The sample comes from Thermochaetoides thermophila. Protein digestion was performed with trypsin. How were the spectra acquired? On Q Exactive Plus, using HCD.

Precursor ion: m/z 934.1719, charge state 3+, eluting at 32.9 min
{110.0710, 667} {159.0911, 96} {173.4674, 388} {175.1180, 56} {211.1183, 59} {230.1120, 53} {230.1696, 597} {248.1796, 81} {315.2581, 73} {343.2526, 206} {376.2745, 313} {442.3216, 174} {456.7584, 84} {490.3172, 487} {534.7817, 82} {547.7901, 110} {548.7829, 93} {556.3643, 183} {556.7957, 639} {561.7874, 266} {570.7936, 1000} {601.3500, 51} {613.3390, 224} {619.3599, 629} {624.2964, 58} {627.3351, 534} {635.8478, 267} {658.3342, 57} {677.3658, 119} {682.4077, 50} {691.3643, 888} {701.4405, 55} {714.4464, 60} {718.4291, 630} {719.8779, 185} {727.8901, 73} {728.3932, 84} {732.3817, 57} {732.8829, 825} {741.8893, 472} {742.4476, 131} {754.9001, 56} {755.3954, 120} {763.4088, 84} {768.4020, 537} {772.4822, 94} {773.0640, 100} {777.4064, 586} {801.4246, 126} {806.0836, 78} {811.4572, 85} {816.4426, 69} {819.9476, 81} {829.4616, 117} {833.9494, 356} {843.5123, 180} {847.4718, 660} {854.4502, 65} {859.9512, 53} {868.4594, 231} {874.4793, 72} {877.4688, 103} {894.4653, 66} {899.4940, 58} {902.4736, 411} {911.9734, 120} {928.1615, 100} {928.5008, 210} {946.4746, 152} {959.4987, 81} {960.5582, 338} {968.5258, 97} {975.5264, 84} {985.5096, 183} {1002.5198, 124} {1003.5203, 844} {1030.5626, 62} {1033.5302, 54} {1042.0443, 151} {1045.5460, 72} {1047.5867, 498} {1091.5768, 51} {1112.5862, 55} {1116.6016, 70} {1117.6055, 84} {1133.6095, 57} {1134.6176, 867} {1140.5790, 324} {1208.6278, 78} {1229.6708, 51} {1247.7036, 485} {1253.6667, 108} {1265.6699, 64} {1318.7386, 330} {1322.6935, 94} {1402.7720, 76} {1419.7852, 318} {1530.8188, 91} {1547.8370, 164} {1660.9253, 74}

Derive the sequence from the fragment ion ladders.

The precursor has m/z 934.1719 and charge 3+, which gives a neutral mass of 2799.494 Da.

y ions: C-terminus first, starting mass water plus a proton (19.018):
y1 376.2745: +357.2567 = K(+229.16)
y2 490.3172: +114.0427 = N
y3 619.3599: +129.0427 = E
y4 718.4291: +99.0692 = V
y5 847.4718: +129.0427 = E
y6 960.5582: +113.0864 = L/I
y7 1047.5867: +87.0285 = S
y8 1134.6176: +87.0309 = S
y9 1247.7036: +113.0860 = L/I
y10 1318.7386: +71.0350 = A
y11 1419.7852: +101.0466 = T
y12 1547.8370: +128.0518 = Q
y13 1660.9253: +113.0883 = L/I
From the last y ion to the intact peptide (MH+): 1139.58 = unidentified residues

b ions: N-terminus first, starting mass one proton (1.007):
b1 343.2526: +342.2453 = L/I with the terminal +229.16
b2 442.3216: +99.0690 = V
b3 556.3643: +114.0427 = N
b4 742.4476: +186.0833 = W
b5 902.4736: +160.0260 = C(+57.02)
b6 1003.5203: +101.0467 = T
b7 1140.5790: +137.0587 = H
b8 1253.6667: +113.0877 = L/I

The match is the peptide (tmt)-LVNWC(cam)THLQTALSSLEVENK(tmt). Its calculated mass is 2799.499 Da. The ladders do not distinguish L from I.

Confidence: very strong
Identified fragments: 376.27 y1, 490.32 y2, 619.36 y3, 718.43 y4, 847.47 y5, 960.56 y6, 1047.59 y7, 1134.62 y8, 1247.70 y9, 1318.74 y10, 1419.79 y11, 1547.84 y12, 1660.93 y13, 899.49 y14^2, 343.25 b1, 442.32 b2, 556.36 b3, 742.45 b4, 902.47 b5, 1003.52 b6, 1140.58 b7, 570.79 b7^2, 1253.67 b8, 627.34 b8^2, 691.36 b9^2, 741.89 b10^2, 777.41 b11^2, 833.95 b12^2, 877.47 b13^2, 1042.04 b16^2, 1091.58 b17^2, 601.35 y3-18, 829.46 y5-18, 1030.56 y7-17, 1116.60 y8-18, 1402.77 y11-17, 1530.82 y12-17, 985.51 b6-18, 561.79 b7-18^2, 732.88 b10-18^2, 768.40 b11-18^2, 868.46 b13-18^2, 911.97 b14-18^2, 968.53 b15-18^2, 1033.53 b16-17^2, 315.26 a1, 714.45 a4, 874.48 a5, 975.53 a6, 1112.59 a7, 928.16 precursor-18^3, 928.50 precursor-17^3, 230.11 internal QT, 110.07 immonium H, 159.09 immonium W, 230.17 intact tag, 1117.61 y8-18 iso1